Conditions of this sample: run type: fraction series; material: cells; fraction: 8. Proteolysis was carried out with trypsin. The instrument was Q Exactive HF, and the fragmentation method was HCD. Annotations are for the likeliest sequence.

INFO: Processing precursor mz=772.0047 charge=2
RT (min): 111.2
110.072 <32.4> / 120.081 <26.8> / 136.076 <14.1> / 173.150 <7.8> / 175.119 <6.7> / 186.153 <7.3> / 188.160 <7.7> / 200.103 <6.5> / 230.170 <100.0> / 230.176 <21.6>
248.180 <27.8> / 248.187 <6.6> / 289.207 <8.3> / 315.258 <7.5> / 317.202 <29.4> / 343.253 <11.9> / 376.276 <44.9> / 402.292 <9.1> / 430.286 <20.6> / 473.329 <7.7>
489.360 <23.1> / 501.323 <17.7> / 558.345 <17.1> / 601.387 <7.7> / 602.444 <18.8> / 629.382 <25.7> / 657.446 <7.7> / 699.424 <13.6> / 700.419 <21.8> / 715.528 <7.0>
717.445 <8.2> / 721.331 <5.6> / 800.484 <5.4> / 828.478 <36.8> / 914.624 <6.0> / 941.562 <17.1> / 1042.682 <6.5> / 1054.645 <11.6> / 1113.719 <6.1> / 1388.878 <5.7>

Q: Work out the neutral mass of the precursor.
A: In daltons, 1541.995, from (m/z − 1.00728) × 2.

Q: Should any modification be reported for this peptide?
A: Yes, record a TMT 6/10/11-plex tag on the N-terminus and a TMT 6/10/11-plex tag on K11.

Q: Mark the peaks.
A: int. AQ (200.103), tag ion (230.170), a1 (289.207), b1 (317.202), y1 (376.276), a2 (402.292), b2 (430.286), a3 (473.329), y2 (489.360), b3 (501.323), b4 (558.345), a5 (601.387), y3 (602.444), b5 (629.382), b6 (700.419), y4 (715.528), a7 (800.484), b7 (828.478), y6 (914.624), b8 (941.562), y8 (1042.682), b9 (1054.645), y9 (1113.719)

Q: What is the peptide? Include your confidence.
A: [TMT6plex]-SLAGAAQILLK[TMT6plex]
Assignment confidence: near certain, 99%

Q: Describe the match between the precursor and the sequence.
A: Since the calculated m/z is 772.0028, the error works out to +2.5 ppm.